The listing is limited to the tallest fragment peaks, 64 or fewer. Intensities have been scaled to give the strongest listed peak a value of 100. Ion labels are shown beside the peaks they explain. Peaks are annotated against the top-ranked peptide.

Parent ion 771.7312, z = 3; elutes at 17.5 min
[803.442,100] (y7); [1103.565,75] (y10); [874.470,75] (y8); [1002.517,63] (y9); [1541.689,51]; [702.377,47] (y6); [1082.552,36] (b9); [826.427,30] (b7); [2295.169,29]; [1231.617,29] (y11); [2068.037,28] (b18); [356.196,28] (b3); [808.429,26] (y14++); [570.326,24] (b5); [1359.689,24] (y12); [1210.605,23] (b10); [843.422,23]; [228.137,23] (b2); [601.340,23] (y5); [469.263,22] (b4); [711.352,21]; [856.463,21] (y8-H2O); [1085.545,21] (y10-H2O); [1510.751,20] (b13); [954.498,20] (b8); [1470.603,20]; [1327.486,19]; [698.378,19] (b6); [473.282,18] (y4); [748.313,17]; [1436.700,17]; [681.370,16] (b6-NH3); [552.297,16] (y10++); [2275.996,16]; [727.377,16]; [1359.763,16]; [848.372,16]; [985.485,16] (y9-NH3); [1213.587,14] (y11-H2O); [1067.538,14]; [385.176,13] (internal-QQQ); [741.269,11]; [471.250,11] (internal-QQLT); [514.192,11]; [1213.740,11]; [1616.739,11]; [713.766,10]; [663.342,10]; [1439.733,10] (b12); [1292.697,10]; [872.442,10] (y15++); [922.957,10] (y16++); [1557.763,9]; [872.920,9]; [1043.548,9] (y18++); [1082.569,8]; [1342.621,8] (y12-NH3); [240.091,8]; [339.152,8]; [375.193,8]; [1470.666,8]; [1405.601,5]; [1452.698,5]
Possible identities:
  VQQLTQQQQQTQATTQQVAR (prob. 99%)
Molecular formula: C94H161N33O35
Calculated mass: 2312.1833 Da
Backbone bonds with an ion: 16 of 19
Residues the ladder does not order: V1-Q2, Q17-V18, A19-R20

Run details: Source species: Klebsiella pneumoniae subsp. pneumoniae KP5-1. Enzyme used for proteolysis: trypsin. The data come from TripleTOF 5600.